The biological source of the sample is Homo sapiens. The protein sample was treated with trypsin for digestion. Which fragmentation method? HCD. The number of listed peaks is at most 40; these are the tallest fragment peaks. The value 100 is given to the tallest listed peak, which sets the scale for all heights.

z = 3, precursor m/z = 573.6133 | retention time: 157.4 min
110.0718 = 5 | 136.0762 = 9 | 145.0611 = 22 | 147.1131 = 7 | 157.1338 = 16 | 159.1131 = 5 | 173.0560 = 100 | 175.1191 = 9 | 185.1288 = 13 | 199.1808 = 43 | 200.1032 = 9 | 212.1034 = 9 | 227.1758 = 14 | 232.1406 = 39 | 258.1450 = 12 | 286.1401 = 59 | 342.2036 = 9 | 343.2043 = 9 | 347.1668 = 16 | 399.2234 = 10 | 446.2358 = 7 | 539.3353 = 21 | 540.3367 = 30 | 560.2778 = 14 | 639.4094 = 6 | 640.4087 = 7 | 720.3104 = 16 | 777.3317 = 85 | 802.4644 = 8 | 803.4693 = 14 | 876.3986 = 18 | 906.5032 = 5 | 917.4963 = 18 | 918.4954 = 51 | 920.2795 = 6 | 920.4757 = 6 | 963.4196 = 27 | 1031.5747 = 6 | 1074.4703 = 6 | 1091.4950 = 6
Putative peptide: (+43.01)-EILGTAQSVGC(+57.02)NVDGR
Certainty: 0.90
Molecular formula: C68H115N23O27S
Theoretical neutral mass: 1717.8053 Da
Error: +7.4 ppm
Bonds covered: 12 of 15
Neutral mass: 1717.818 Da
Peaks accounted for: b1 173.06, y7 777.33, b2 286.14, internal IL-CO 199.18, y2 232.14, a1 145.06, y8 876.40, y3 347.17, y6 720.31, y5 560.28, internal IL 227.18, a2 258.15, b3 399.22, internal AQ 200.10, y1 175.12, y4 446.24, y10 1091.50, y10-NH3 1074.47